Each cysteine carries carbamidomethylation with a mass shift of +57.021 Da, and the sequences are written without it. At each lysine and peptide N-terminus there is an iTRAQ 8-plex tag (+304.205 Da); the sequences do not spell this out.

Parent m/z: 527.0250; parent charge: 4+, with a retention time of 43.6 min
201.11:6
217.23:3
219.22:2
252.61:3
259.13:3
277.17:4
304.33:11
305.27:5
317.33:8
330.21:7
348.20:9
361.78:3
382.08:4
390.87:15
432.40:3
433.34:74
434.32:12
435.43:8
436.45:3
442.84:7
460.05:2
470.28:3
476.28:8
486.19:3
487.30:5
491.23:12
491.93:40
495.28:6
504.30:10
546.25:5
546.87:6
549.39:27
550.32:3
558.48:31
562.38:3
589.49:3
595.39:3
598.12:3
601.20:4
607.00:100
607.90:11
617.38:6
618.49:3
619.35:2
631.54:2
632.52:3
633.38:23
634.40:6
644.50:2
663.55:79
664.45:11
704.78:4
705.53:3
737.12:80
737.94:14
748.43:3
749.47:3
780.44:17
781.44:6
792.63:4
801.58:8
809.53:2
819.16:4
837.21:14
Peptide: QAEM(+15.99)LDDLM(+15.99)DKR (confidence 0.99)
Molecular formula: C73[13C]14H149N23[15N]2O30S2; Monoisotopic mass: 2104.0754 Da; Error: -2.1 ppm; Explained intensity: 71%; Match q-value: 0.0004; Residues whose order the peaks leave open: D7-D10, K11-R12
Annotation:
| m/z | ion |
|---|---|
| 304.33 | y2 2+ |
| 549.39 | y6 2+ |
| 607.00 | y7 2+ |
| 663.55 | y8 2+ |
| 737.12 | y9 2+ |
| 837.21 | y11 2+ |
| 558.48 | y11 3+ |
| 433.34 | b1 |
| 504.30 | b2 |
| 633.38 | b3 |
| 780.44 | b4 |
| 390.87 | b4 2+ |
| 589.49 | y2-H2O |
| 487.30 | b2-NH3 |
| 491.93 | y9 3+ or y5 2+ |
| 434.32 | b1 13C |
| 634.40 | b3 13C |
| 781.44 | b4 13C |

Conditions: Sample: Rattus rattus. Experimental condition: material: INS-1E insulinoma cells; strain: INS-1E. Enzyme used for proteolysis: trypsin. For these measurements the instrument was LTQ Orbitrap Velos and fragmentation was done by CID. Fragment m/z values are accurate only to about 0.5.